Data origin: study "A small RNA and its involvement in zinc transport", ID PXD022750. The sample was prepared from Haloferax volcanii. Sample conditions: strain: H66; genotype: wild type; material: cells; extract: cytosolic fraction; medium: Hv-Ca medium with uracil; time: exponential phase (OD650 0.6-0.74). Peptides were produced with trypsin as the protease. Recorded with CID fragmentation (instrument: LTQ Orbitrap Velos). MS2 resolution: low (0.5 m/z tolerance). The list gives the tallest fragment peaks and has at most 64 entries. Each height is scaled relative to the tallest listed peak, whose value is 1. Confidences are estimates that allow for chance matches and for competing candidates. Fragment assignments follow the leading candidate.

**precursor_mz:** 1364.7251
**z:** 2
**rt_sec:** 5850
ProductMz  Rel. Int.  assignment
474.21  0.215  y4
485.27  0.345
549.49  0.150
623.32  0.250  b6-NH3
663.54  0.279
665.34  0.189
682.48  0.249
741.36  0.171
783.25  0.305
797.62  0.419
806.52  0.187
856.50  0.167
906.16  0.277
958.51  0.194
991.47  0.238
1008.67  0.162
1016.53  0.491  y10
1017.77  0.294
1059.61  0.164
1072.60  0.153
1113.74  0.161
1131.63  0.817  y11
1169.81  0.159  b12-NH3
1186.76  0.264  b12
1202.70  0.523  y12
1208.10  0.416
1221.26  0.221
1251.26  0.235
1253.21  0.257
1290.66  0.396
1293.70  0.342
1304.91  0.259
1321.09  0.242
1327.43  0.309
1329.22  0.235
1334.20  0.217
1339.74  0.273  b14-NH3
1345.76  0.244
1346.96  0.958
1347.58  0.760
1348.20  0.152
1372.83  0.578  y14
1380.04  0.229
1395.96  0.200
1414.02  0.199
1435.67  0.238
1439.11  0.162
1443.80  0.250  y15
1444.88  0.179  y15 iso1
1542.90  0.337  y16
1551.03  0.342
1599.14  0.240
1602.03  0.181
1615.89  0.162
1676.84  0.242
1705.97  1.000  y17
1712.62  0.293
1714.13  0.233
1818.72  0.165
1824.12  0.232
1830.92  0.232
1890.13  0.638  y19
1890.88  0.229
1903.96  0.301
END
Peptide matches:
- DLILANAGAAIYVAGLADSLEGGVEVAR (probable)
Formula: C120H198N32O40; Intensity explained: 31%; Bond coverage: 9 of 27; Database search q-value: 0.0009; Protein match: Anthranilate phosphoribosyltransferase (trpD, P52562); Protein positions: 286-313; Organism: Haloferax volcanii